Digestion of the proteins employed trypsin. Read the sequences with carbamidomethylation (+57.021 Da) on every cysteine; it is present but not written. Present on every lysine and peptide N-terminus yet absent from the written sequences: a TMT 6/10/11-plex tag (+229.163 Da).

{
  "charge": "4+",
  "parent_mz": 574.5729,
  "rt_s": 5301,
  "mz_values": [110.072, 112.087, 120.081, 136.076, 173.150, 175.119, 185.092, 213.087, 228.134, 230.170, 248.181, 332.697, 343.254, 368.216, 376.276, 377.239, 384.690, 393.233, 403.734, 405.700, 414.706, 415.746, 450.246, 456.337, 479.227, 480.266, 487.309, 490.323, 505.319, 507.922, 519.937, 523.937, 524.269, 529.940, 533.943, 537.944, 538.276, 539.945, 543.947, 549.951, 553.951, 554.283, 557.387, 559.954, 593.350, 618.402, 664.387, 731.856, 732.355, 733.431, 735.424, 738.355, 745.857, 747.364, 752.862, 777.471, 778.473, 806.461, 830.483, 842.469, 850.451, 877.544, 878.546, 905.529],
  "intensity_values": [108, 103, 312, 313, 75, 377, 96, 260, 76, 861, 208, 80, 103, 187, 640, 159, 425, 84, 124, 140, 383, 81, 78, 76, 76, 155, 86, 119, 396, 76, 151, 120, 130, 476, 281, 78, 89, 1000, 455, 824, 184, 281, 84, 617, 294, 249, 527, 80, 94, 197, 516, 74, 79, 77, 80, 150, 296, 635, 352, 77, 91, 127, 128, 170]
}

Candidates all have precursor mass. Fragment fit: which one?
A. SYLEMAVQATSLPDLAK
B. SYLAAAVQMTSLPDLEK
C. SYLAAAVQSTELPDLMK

Select B (SYLAAAVQMTSLPDLEK). b and y ions matched in the spectrum: 3 for A, 12 for B and 8 for C.

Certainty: very high
Ions assigned:
- immonium Y, 136.076
- cleaved tag, 230.170
- y(1), 376.276
- y(5)^2, 415.746
- b(2), 480.266
- y(2)-H2O, 487.309
- y(2), 505.319
- b(3), 593.350
- y(3), 618.402
- b(4), 664.387
- y(4), 733.431
- b(5), 735.424
- b(6), 806.461
- y(5), 830.483
- b(7), 905.529